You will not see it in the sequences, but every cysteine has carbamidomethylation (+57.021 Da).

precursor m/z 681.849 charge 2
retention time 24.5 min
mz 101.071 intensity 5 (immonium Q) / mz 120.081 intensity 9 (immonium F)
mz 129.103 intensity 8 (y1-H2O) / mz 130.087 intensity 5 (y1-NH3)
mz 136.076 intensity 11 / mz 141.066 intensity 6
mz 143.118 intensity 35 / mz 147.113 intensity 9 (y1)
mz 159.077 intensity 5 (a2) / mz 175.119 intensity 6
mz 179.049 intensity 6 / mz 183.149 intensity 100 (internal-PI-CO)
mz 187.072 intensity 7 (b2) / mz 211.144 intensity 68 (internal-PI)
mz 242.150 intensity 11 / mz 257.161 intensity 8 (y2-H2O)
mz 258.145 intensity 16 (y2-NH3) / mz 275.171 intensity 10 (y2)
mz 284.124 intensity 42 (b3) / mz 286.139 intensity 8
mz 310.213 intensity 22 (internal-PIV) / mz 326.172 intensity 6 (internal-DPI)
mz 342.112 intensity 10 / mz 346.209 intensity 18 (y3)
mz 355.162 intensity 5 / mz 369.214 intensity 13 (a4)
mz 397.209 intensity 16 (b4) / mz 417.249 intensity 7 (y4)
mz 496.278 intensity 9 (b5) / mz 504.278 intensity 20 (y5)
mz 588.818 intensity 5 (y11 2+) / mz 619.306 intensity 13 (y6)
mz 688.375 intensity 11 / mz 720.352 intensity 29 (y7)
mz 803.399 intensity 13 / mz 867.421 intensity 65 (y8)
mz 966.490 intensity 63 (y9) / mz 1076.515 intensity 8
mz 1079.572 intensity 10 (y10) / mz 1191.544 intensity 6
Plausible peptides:
1. ADPIVFTDSAAQK, firm, 99%
Modifications: none; Formula: C60H95N15O21; Theoretical neutral mass: 1361.6827 Da; Cleavages seen: 11 of 12; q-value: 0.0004; Source protein: Iron-sulfur cluster insertion protein ErpA (erpA, A0A177PEZ9); Protein positions: 2-14; Observed mass: 1361.683 Da; Order not shown by the fragments: A1-D2

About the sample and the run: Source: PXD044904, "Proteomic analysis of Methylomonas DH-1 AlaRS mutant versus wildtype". Origin (species): Methylomonas sp. Conditions of this sample: strain: DH-1; material: cells; medium: nitrate mineral salts medium with 20% methane. Protease: trypsin. Fragmentation by HCD; spectra measured on Q Exactive Plus.